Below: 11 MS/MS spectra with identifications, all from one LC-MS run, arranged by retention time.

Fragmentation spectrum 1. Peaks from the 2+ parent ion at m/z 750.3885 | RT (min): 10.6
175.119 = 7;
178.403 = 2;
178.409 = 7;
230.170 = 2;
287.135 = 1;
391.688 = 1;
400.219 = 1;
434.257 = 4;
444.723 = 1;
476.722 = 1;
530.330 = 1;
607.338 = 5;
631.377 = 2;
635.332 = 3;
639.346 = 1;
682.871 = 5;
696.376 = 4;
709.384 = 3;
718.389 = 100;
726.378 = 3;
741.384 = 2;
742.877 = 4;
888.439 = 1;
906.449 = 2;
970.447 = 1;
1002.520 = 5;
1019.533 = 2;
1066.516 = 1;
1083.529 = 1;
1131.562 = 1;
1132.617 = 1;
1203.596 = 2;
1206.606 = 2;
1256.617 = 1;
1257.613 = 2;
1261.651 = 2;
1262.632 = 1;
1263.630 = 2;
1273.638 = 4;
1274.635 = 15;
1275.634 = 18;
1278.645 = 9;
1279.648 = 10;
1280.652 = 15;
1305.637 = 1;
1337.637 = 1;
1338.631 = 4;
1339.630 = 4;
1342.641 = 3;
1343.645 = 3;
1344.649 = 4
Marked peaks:
- 175.119: y1
- 530.330: y4
- 631.377: y5
- 1066.516: y9
- 434.257: b1
- 635.332: b3
- 970.447: b6
- 1083.529: b7
- 287.135: y2-NH3
- 400.219: y3-NH3
- 1002.520: y9-CH4SO
- 906.449: b6-CH4SO
- 1019.533: b7-CH4SO
- 1132.617: b8-CH4SO
- 1261.651: b9-CH4SO
- 607.338: a3
- 718.389: prec-CH4SO(2+)
- 741.384: prec-H2O(2+)
Best match: [+304.2071]-ESNM[+15.9949]STLLER [0.90]
Modifications: a TMTpro tag on the N-terminus and oxidation on M4
Theoretical neutral mass: 1498.7622 Da
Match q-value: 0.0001

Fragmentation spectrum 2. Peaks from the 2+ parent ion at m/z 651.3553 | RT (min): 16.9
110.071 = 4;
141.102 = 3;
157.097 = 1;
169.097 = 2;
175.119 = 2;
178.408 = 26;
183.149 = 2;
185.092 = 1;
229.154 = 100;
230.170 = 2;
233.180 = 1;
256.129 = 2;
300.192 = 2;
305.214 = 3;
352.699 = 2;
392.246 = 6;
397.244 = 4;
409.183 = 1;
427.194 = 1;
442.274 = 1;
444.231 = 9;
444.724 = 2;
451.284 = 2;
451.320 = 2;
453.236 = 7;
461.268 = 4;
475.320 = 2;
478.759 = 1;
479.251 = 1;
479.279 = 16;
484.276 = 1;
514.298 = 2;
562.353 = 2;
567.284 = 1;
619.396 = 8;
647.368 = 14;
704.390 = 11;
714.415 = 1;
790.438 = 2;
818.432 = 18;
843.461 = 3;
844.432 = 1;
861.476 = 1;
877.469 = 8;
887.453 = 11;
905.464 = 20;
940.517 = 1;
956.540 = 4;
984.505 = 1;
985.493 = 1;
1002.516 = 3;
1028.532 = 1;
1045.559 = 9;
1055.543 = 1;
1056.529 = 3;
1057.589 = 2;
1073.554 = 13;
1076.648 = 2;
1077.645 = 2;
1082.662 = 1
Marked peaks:
- 229.154: y2
- 300.192: y3
- 397.244: y4
- 484.276: y5
- 392.246: b1
- 479.279: b2
- 647.368: b4
- 704.390: b5
- 818.432: b6
- 905.464: b7
- 1002.516: b8
- 1073.554: b9
- 461.268: b2-H2O
- 887.453: b7-H2O
- 984.505: b8-H2O
- 985.493: b8-NH3
- 1055.543: b9-H2O
- 1056.529: b9-NH3
- 451.284: a2
- 790.438: a6
- 877.469: a7
- 1045.559: a9
- 141.102: int PA-CO
- 157.097: int SP-CO
- 169.097: int PA
- 185.092: int SP
- 256.129: int SPA
- 427.194: int PAGNS
- 305.214: cleaved tag
Best match: [+304.2071]-SSPAGNSPAPL [0.99]
Modifications: a TMTpro tag on the N-terminus
Theoretical neutral mass: 1300.6948 Da
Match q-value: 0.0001

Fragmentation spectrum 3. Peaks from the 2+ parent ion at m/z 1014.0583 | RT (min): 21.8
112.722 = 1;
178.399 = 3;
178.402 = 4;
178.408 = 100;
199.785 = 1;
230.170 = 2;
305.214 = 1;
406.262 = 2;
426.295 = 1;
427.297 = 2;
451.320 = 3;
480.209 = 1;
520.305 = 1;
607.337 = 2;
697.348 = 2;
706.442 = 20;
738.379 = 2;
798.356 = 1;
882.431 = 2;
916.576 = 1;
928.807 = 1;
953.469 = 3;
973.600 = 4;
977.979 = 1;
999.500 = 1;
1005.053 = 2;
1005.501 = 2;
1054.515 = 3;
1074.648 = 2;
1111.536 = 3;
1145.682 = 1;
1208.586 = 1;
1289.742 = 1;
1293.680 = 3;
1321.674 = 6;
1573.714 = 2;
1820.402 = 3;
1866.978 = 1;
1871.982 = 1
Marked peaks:
- 451.320: y1
- 706.442: y4
- 916.576: y6
- 973.600: y7
- 1074.648: y8
- 1145.682: y9
- 1289.742: y11
- 406.262: b1
- 520.305: b2
- 607.337: b3
- 738.379: b4
- 882.431: b6
- 953.469: b7
- 1054.515: b8
- 1111.536: b9
- 1208.586: b10
- 1321.674: b11
- 1293.680: a11
- 1005.053: prec-H2O(2+)
- 305.214: cleaved tag
Best match: [+304.2071]-TNSMGSATGPLPGTK[+304.2071] [0.99]
Modifications: a TMTpro tag on the N-terminus and a TMTpro tag on K15
Theoretical neutral mass: 2026.1014 Da
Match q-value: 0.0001

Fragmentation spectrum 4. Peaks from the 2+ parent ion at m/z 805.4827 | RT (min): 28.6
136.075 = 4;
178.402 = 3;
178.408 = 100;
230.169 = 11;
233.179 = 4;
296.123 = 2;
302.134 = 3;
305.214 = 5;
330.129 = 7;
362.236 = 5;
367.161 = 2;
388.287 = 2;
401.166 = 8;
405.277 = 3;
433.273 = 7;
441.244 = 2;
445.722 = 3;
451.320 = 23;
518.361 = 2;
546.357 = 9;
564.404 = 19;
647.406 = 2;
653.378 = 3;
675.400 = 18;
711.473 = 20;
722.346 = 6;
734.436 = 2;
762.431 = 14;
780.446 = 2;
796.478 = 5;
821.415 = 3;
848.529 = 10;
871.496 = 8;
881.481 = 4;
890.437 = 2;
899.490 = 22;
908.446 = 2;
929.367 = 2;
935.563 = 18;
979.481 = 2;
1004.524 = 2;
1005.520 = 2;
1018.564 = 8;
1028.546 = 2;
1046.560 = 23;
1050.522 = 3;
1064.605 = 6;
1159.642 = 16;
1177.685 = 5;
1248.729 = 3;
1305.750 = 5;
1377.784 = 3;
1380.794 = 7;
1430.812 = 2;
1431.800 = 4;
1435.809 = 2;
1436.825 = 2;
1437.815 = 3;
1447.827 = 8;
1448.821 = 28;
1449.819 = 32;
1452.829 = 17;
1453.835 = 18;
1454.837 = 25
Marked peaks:
- 451.320: y1
- 564.404: y2
- 711.473: y3
- 848.529: y4
- 935.563: y5
- 1064.605: y6
- 1177.685: y7
- 1248.729: y8
- 362.236: b1
- 433.273: b2
- 546.357: b3
- 675.400: b4
- 762.431: b5
- 899.490: b6
- 1046.560: b7
- 1159.642: b8
- 881.481: b6-H2O
- 441.244: b6-H2O(2+)
- 1028.546: b7-H2O
- 405.277: a2
- 518.361: a3
- 647.406: a4
- 734.436: a5
- 871.496: a6
- 1018.564: a7
- 796.478: prec-H2O(2+)
- 305.214: cleaved tag
Best match: [+304.2071]-GALESHFLK[+304.2071] [0.99]
Modifications: a TMTpro tag on the N-terminus and a TMTpro tag on K9
Theoretical neutral mass: 1608.9485 Da
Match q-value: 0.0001

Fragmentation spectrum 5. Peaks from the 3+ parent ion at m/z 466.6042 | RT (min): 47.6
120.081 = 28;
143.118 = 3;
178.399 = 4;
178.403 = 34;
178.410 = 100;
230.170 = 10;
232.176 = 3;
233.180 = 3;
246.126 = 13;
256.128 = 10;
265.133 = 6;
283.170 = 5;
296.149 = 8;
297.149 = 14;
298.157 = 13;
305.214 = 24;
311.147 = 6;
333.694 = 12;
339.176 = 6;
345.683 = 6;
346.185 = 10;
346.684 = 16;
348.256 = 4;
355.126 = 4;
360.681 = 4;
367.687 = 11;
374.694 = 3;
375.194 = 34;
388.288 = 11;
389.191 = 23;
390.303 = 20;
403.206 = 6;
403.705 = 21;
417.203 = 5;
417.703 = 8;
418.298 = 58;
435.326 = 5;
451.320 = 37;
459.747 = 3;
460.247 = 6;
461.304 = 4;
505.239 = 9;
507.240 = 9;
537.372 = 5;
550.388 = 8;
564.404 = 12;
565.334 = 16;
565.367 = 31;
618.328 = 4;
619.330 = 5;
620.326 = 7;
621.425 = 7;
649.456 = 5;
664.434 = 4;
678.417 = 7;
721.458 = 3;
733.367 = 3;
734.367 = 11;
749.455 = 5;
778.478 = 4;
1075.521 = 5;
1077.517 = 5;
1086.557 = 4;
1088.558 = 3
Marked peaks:
- 451.320: y1
- 565.367: y2
- 664.434: y3
- 721.458: y4
- 778.478: y5
- 620.326: b2
- 734.367: b4
- 305.214: cleaved tag
Best match: [+304.2071]-WEGGVNK[+304.2071] [0.90]
Modifications: a TMTpro tag on the N-terminus and a TMTpro tag on K7
Theoretical neutral mass: 1396.7960 Da
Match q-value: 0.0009

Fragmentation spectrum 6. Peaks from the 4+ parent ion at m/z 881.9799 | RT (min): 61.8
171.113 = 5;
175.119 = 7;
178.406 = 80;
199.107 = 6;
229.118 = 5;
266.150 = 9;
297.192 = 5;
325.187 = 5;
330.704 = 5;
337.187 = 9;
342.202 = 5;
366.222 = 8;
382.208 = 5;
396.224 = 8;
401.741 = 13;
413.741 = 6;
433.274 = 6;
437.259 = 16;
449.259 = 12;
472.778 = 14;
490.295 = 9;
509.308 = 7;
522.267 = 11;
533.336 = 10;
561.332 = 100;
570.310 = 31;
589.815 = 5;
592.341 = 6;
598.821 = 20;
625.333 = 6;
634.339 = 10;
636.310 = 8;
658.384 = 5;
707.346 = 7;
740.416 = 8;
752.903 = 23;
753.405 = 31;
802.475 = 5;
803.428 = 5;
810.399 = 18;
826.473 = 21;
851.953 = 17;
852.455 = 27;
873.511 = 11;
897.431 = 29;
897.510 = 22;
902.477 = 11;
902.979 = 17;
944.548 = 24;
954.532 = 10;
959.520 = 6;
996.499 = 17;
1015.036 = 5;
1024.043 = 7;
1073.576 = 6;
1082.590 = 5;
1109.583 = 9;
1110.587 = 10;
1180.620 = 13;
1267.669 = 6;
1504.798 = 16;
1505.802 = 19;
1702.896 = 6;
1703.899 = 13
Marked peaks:
- 175.119: y1
- 810.399: y6
- 897.431: y7
- 996.499: y8
- 1109.583: y9
- 1180.620: y10
- 1504.798: y14
- 752.903: y14(2+)
- 803.428: y15(2+)
- 1702.896: y16
- 851.953: y16(2+)
- 902.477: y17(2+)
- 433.274: b1
- 490.295: b2
- 561.332: b3
- 658.384: b4
- 826.473: b6
- 897.510: b7
- 954.532: b8
- 1082.590: b9
- 1267.669: b12
- 1015.036: y19-NH3(2+)
- 533.336: a3
- 171.113: int GL
- 199.107: int TP
- 229.118: int VE
- 266.150: int APP
- 325.187: int PGGL
- 337.187: int APPA
- 342.202: int LVE
- 396.224: int PGGLA
- 509.308: int PGGLAL
- 522.267: int PPAAGQ
- 753.405: y14(2+)+i
- 852.455: y16(2+)+i
- 902.979: y17(2+)+i
- 1110.587: y9+i
- 1505.802: y14+i
Best match: [+304.2071]-QGAPPAAGQGGALVELTPTPGGLALVSPYHTHR [0.99]
Modifications: a TMTpro tag on the N-terminus
Theoretical neutral mass: 3523.8860 Da
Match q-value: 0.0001

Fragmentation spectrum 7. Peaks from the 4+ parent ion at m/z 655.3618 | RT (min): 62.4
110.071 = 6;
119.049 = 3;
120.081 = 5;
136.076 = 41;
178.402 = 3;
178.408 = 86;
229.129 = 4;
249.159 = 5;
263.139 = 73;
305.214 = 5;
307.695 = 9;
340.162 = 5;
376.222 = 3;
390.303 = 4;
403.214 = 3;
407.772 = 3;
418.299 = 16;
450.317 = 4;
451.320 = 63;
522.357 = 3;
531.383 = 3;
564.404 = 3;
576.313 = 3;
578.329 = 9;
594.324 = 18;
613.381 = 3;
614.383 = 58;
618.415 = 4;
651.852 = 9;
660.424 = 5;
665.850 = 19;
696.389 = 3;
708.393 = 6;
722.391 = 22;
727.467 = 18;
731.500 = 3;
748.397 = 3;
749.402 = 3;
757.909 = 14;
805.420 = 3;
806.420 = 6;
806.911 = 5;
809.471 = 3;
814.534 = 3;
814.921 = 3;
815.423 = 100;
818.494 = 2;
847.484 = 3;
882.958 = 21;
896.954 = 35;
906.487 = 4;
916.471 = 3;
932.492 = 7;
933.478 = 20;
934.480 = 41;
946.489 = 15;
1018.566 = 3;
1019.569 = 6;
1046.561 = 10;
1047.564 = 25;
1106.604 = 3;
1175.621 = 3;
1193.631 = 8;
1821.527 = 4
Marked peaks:
- 451.320: y1
- 614.383: y2
- 307.695: y2(2+)
- 727.467: y3
- 418.299: b1
- 531.383: b2
- 660.424: b3
- 818.494: b5
- 1106.604: b8
- 1193.631: b9
- 665.850: b10(2+)
- 722.391: b11(2+)
- 757.909: b12(2+)
- 815.423: b13(2+)
- 896.954: b14(2+)
- 946.489: b15(2+)
- 1175.621: b9-H2O
- 749.402: b12-NH3(2+)
- 806.420: b13-H2O(2+)
- 806.911: b13-NH3(2+)
- 390.303: a1
- 263.139: int YV
- 376.222: int YVL
- 110.071: immonium H
- 136.076: immonium Y
- 305.214: cleaved tag
Best match: [+304.2071]-ILESASSNSHLADYVLYK[+304.2071] [0.99]
Modifications: a TMTpro tag on the N-terminus and a TMTpro tag on K18
Theoretical neutral mass: 2617.4249 Da
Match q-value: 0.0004

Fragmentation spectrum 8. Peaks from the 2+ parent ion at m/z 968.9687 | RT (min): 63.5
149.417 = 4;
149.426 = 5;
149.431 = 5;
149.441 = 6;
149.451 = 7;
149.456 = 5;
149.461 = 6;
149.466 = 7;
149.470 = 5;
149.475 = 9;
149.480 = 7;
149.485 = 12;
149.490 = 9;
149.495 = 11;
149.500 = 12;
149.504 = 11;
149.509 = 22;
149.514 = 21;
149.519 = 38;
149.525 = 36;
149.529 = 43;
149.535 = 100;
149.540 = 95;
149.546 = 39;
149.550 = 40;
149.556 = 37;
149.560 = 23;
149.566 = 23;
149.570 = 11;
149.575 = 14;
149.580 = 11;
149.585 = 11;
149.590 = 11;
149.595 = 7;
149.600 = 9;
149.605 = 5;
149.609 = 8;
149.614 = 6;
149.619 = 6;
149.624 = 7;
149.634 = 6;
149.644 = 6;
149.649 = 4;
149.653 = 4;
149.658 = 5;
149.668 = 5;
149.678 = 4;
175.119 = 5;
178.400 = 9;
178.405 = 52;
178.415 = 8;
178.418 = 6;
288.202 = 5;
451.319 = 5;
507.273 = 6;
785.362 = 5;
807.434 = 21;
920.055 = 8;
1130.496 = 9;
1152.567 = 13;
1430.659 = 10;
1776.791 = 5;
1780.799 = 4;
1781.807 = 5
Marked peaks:
- 175.119: y1
- 288.202: y2
- 807.434: y6
- 1152.567: y9
- 1430.659: y11
- 507.273: b2
- 785.362: b4
- 1130.496: b7
Best match: [+304.2071]-SDYDMVDYLNELR [0.90]
Modifications: a TMTpro tag on the N-terminus
Theoretical neutral mass: 1935.9209 Da
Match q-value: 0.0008

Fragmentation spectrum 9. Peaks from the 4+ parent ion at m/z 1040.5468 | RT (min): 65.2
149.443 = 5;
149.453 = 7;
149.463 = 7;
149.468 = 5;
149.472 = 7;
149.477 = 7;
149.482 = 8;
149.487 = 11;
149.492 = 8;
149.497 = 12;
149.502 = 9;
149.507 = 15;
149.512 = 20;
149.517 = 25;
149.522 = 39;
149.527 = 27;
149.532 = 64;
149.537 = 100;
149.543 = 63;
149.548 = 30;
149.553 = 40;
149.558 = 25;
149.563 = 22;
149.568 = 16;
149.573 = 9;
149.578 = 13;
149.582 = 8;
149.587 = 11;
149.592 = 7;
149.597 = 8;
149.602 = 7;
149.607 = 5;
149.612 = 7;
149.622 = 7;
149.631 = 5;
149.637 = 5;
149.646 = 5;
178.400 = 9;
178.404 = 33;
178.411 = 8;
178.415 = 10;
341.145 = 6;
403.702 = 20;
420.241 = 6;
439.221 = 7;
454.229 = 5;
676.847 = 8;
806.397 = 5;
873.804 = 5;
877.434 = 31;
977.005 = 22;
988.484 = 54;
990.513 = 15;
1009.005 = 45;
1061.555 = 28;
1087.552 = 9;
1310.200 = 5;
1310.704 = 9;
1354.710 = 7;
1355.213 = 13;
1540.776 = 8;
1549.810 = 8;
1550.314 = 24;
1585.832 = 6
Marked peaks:
- 988.484: y10
- 1087.552: y11
- 1540.776: y15
- 1354.710: y25(2+)
- 1549.810: y29(2+)
- 420.241: b1
- 806.397: b5
- 877.434: b6
- 990.513: b7
- 1061.555: b8
- 676.847: b11(2+)
- 1310.200: b22(2+)
- 873.804: b22(3+)
- 1310.704: b22(2+)+i
- 1355.213: y25(2+)+i
- 1550.314: y29(2+)+i
Best match: [+304.2071]-DSQNGAIAPGHVSVIRPPQNLYPENIVPSFSPGPSGR [0.90]
Modifications: a TMTpro tag on the N-terminus
Theoretical neutral mass: 4158.1571 Da
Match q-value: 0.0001

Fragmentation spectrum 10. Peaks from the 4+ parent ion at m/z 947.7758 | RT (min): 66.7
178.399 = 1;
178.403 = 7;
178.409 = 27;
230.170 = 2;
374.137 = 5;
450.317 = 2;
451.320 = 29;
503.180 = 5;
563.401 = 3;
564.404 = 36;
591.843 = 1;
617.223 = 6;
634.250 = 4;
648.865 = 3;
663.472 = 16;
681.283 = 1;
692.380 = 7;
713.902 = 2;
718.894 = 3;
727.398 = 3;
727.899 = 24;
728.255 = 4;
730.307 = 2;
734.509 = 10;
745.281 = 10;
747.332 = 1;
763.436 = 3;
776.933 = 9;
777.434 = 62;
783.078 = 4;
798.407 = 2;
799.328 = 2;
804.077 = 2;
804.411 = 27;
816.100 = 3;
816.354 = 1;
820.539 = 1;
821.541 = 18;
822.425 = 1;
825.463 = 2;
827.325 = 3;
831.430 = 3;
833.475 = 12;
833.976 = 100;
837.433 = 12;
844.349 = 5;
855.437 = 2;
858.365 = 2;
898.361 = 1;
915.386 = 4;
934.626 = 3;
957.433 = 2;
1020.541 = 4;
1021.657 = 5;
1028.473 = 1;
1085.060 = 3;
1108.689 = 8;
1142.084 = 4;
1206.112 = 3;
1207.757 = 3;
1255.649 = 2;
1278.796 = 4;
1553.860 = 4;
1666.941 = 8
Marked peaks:
- 451.320: y1
- 564.404: y2
- 663.472: y3
- 734.509: y4
- 821.541: y5
- 934.626: y6
- 1021.657: y7
- 1108.689: y8
- 1207.757: y9
- 1278.796: y10
- 591.843: b5(2+)
- 648.865: b6(2+)
- 692.380: b7(2+)
- 727.899: b8(2+)
- 1553.860: b9
- 777.434: b9(2+)
- 1666.941: b10
- 833.976: b10(2+)
- 1020.541: b13(2+)
- 1085.060: b14(2+)
- 1142.084: b15(2+)
- 1206.112: b16(2+)
- 1255.649: b17(2+)
- 718.894: b8-H2O(2+)
- 825.463: b10-NH3(2+)
- 374.137: int PEM[+15.9949]
- 503.180: int PEM[+15.9949]E
- 617.223: int PEM[+15.9949]EN
- 745.281: int PEM[+15.9949]ENQ
Best match: [+304.2071]-K[+304.2071]GEQMNSAVLPEM[+15.9949]ENQVAVSSLSAVIK[+304.2071] [0.99]
Modifications: a TMTpro tag on the N-terminus, a TMTpro tag on K1, oxidation on M13 and a TMTpro tag on K27
Theoretical neutral mass: 3787.0681 Da
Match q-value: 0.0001

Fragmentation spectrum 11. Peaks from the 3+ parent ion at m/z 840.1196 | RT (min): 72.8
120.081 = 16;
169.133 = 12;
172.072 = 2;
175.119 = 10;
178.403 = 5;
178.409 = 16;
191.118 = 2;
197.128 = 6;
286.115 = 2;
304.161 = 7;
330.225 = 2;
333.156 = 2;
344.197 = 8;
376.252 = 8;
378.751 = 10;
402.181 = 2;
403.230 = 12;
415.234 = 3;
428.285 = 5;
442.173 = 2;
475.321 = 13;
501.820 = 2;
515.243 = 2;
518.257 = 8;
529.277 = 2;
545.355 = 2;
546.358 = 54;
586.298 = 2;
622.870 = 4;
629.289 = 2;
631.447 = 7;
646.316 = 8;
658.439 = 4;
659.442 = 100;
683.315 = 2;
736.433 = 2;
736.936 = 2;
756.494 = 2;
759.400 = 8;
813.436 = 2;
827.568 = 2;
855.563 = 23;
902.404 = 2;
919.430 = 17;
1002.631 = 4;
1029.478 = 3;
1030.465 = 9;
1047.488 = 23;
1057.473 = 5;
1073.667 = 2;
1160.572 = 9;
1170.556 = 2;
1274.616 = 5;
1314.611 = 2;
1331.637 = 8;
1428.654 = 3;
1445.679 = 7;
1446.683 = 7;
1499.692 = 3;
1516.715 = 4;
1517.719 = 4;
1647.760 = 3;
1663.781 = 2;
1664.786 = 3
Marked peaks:
- 175.119: y1
- 304.161: y2
- 403.230: y3
- 518.257: y4
- 646.316: y5
- 759.400: y6
- 919.430: y7
- 1047.488: y8
- 1160.572: y9
- 1274.616: y10
- 1331.637: y11
- 1445.679: y12
- 1516.715: y13
- 1663.781: y14
- 376.252: b1
- 475.321: b2
- 546.358: b3
- 659.442: b4
- 756.494: b5
- 855.563: b6
- 1002.631: b7
- 1073.667: b8
- 629.289: y5-NH3
- 902.404: y7-NH3
- 1029.478: y8-H2O
- 1030.465: y8-NH3
- 515.243: y8-H2O(2+)
- 1314.611: y11-NH3
- 1428.654: y12-NH3
- 1499.692: y13-NH3
- 631.447: a4
- 827.568: a6
- 169.133: int PV-CO
- 172.072: int NG
- 197.128: int PV
- 286.115: int NGN
- 333.156: int FAN
- 344.197: int PVF
- 402.181: int IQC[+57.0215]
- 415.234: int PVFA
- 529.277: int PVFAN
- 586.298: int PVFANG
- 120.081: immonium F
- 1446.683: y12+i
- 1517.719: y13+i
- 1664.786: y14+i
Best match: [+304.2071]-AVAIPVFANGNIQC[+57.0215]LQDVER [0.99]
Modifications: a TMTpro tag on the N-terminus and carbamidomethylation on C14
Theoretical neutral mass: 2517.3334 Da
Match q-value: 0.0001

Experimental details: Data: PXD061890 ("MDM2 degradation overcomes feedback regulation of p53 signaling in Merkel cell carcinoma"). This sample is of Homo sapiens origin. Digestion was done with trypsin. Which instrument and fragmentation? Orbitrap Fusion Lumos and HCD.